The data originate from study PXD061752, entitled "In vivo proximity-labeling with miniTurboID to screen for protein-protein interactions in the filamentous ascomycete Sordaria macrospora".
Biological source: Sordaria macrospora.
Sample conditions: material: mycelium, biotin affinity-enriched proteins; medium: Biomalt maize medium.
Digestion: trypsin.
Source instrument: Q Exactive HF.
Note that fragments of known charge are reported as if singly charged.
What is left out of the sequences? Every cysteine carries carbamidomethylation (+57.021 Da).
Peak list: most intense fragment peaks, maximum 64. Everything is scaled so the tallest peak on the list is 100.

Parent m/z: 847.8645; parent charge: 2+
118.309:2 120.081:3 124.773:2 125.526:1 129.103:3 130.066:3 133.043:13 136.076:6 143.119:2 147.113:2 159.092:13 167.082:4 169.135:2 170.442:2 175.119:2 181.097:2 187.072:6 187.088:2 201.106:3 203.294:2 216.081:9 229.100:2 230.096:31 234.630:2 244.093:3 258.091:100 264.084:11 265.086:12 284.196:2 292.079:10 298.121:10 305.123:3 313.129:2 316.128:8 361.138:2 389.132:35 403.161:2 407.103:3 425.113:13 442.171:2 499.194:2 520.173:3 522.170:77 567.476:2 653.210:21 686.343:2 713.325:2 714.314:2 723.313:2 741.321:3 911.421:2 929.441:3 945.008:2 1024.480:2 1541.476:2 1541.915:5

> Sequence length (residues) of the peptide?
Residues: 15.

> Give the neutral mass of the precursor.
Using (m/z − 1.00728) × 2, the mass is 1693.714 Da.

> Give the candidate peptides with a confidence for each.
GEGSWEILGIMPCMD (very strong)

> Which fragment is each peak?
133.043 is imm. C(cam), 159.092 is imm. W, 187.072 is b(2)+, 244.093 is b(3)+, 265.086 is y(2)+, 284.196 is int ILG, 389.132 is int MPC, 403.161 is int SWE, 407.103 is y(3)-H2O+, 425.113 is y(3)+, 499.194 is b(5)-H2O+, 520.173 is int MPCM, 522.170 is y(4)+, 653.210 is y(5)+, 741.321 is b(7)-H2O+, 911.421 is b(9)-H2O+, 929.441 is b(9)+